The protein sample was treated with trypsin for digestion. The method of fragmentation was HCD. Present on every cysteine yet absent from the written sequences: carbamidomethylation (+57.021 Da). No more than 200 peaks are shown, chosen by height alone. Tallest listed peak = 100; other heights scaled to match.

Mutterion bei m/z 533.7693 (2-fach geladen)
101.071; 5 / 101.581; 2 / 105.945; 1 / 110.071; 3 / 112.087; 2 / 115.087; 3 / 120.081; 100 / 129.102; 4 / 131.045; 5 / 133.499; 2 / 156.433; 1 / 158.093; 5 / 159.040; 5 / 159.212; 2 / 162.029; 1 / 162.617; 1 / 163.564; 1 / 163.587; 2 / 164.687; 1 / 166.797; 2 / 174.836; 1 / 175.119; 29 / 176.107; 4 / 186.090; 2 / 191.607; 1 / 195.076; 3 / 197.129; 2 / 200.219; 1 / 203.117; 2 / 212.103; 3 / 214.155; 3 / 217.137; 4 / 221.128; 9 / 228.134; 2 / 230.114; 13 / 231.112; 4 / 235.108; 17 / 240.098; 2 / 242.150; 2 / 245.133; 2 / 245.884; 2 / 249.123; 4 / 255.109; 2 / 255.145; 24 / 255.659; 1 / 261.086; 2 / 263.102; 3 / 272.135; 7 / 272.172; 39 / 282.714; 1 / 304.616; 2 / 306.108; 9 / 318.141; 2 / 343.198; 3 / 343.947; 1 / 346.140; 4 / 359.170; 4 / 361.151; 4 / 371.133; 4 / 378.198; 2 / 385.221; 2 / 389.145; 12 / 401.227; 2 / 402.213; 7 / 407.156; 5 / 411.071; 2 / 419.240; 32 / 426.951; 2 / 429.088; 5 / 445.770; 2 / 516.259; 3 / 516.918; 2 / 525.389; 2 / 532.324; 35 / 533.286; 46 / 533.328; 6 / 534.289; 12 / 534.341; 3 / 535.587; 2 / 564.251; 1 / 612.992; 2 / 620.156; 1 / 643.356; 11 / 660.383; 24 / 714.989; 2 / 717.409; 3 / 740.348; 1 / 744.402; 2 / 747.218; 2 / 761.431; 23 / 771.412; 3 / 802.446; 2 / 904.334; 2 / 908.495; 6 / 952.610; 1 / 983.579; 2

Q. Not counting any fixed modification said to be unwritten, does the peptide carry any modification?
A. Yes, carbamylation on the N-terminus.

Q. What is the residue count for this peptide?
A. Residues: 8.

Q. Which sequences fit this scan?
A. (carb)-DFTQLFPR
Est. probability: 0.99

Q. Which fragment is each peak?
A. Q immonium at 101.071; R-17 immonium at 112.087; F immonium at 120.081; a1 at 131.045; y1-17 at 158.093; b1 at 159.040; y1 at 175.119; internal-TQ-18 at 212.103; internal-QL-28 at 214.155; internal-FT-28 at 221.128; internal-TQ at 230.114; internal-FT-18 at 231.112; internal-QL at 242.150; internal-FT at 249.123; y2-17 at 255.145; y2 at 272.172; b2 at 306.108; internal-TQL at 343.198; b3-18 at 389.145; y3-18 at 401.227; y3-17 at 402.213; b3 at 407.156; y3 at 419.240; y5-17 at 643.356; y5 at 660.383; y6-17 at 744.402; y6 at 761.431; y7 at 908.495

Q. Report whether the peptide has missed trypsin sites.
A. None.

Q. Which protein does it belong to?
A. Mitogen-activated protein kinase 13 (MAPK13, O15264), residues 269 to 276.

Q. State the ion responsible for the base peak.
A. Identity of m/z 120.081: F immonium - the immonium ion of phenylalanine.